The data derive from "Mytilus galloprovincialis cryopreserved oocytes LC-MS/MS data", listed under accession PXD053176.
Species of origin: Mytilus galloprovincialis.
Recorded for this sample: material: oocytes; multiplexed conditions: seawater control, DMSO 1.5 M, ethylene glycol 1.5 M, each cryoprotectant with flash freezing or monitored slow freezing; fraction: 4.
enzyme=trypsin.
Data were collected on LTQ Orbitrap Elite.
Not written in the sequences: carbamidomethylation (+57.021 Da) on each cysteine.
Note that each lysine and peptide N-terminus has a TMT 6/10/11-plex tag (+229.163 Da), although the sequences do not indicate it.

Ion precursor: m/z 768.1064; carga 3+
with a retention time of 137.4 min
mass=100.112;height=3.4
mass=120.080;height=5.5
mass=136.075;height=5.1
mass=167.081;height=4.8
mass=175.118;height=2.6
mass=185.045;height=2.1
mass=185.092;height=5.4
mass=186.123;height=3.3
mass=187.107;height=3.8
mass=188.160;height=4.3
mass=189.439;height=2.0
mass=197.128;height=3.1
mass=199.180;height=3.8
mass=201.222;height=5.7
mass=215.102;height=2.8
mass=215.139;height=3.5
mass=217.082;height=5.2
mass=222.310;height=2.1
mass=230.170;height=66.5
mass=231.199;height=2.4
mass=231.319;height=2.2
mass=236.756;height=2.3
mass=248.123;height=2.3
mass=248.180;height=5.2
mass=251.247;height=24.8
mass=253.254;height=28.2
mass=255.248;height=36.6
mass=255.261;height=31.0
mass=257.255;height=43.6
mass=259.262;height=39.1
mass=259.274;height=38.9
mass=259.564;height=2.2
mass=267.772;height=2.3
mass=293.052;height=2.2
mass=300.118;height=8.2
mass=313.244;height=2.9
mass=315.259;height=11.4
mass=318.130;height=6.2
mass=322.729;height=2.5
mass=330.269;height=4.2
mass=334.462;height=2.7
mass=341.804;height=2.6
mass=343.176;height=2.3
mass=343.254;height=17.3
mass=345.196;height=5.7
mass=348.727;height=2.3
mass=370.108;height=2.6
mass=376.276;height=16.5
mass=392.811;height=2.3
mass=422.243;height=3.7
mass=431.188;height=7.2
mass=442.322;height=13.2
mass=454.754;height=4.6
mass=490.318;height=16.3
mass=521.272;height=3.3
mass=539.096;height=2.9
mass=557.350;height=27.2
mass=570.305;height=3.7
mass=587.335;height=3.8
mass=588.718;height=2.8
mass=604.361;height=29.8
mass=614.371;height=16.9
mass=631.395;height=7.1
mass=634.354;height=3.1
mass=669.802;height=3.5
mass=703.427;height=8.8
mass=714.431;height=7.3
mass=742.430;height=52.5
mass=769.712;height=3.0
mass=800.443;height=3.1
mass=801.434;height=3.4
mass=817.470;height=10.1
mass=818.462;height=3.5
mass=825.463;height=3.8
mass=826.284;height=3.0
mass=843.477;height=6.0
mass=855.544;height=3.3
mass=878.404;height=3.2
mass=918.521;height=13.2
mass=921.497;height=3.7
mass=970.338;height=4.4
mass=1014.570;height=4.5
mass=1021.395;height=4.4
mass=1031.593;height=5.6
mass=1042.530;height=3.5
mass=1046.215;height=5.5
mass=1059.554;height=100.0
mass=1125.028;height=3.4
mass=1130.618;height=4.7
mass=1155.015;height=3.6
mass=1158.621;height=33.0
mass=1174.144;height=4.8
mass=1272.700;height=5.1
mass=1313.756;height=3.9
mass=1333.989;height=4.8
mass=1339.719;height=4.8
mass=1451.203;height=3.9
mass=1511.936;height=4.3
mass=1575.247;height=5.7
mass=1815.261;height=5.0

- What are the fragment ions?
  376.276 [y1], 490.318 [y2], 604.361 [y3], 703.427 [y4], 817.470 [y5], 918.521 [y6], 343.254 [b1], 442.322 [b2], 557.350 [b3], 614.371 [b4], 742.430 [b5], 843.477 [b6], 1059.554 [b8], 1158.621 [b9], 587.335 [y3-NH3], 800.443 [y5-NH3], 1014.570 [y7-NH3], 825.463 [b6-H2O], 1042.530 [b8-NH3], 315.259 [a1], 714.431 [a5], 1130.618 [a9], 187.107 [int VN[+0.9840]-CO], 197.128 [int LT-H2O], 215.102 [int VN[+0.9840]], 215.139 [int LT], 217.082 [int TD], 300.118 [int TTD-H2O], 318.130 [int TTD], 230.170 [whole tag]

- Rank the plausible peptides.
  IVN[+0.9840]GQTTDVILTNVNNK
ID confidence: 99%

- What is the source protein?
  Hemicentin (MGAL_10B047027, A0A8B6FU41), residues 1782 to 1798.

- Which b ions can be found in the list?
  b1, b2, b3, b4, b5, b6, b8 and b9.